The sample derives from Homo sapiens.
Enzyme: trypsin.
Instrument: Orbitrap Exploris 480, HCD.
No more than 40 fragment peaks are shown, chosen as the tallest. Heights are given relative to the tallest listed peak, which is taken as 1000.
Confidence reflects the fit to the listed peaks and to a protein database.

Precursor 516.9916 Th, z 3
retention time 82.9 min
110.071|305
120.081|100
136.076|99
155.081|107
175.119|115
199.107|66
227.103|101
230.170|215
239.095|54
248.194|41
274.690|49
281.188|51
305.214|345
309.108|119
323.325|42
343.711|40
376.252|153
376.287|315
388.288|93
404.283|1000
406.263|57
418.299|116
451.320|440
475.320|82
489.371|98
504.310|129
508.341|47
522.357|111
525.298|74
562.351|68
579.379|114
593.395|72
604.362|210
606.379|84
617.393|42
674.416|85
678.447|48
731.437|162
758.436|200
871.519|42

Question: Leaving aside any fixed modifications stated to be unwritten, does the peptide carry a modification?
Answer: Yes, it carries a TMTpro tag on the N-terminus and a TMTpro tag on K9.

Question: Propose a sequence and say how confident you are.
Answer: {"(+304.21)-AVEPGLVQK(+304.21)": "99%"}

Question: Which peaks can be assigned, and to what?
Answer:
y1 +K(+304.21)	451.320
y2 +Q	579.379
y3 +V	678.447
b1 +(+304.21)-A	376.252
b2 +V	475.320
b3 +E	604.362
b5 +PG	758.436
b6 +L	871.519
y2-NH3	562.351
tag ion	305.214